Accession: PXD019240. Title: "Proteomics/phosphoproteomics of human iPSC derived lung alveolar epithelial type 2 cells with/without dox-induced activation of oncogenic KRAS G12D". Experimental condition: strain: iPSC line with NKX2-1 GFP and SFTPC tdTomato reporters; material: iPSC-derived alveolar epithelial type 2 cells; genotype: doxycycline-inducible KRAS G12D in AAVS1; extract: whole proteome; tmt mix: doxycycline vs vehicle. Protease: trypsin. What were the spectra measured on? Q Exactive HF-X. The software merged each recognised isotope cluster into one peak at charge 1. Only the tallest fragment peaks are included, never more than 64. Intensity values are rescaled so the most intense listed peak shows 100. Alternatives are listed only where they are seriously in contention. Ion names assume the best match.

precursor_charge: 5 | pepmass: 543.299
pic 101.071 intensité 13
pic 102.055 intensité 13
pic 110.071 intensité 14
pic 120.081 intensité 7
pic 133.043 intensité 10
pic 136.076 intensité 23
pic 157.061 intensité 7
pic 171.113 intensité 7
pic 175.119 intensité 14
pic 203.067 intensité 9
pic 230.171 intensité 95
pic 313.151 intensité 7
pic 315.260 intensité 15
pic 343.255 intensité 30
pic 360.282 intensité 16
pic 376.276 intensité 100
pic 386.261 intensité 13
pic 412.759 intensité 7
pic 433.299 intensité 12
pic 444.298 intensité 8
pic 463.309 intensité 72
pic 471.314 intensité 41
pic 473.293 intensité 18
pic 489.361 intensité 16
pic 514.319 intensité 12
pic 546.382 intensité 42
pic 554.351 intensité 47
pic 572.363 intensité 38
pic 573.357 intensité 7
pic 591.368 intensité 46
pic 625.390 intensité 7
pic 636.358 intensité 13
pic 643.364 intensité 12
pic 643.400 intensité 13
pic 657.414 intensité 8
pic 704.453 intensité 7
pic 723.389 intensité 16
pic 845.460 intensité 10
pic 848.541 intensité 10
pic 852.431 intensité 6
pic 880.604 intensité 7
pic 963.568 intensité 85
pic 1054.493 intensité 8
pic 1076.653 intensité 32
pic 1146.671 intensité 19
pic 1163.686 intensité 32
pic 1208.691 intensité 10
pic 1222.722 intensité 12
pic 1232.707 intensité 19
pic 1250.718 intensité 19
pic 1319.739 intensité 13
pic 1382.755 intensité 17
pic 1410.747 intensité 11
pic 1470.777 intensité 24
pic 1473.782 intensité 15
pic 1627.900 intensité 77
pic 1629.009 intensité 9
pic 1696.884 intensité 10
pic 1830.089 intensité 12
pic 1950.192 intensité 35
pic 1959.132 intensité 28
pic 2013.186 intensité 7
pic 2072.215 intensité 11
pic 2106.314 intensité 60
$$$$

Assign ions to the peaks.
376.276 [y1], 463.309 [y2], 591.368 [y3], 704.453 [y4], 343.255 [b1], 471.314 [b2], 572.363 [b3], 643.400 [b4], 845.460 [b6], 1696.884 [b11], 573.357 [y3-H2O], 554.351 [b3-H2O], 625.390 [b4-H2O], 315.260 [a1], 313.151 [int PTN], 636.358 [int YK(+229.16)D], 723.389 [int SYK(+229.16)D], 101.071 [imm(Q)], 102.055 [imm(E)], 136.076 [imm(Y)], 230.171 [cleaved tag]

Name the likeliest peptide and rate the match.
- (+229.16)-LQTASDESYK(+229.16)DPTNIQSK(+229.16) (99%)

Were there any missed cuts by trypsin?
1 altogether: after K10.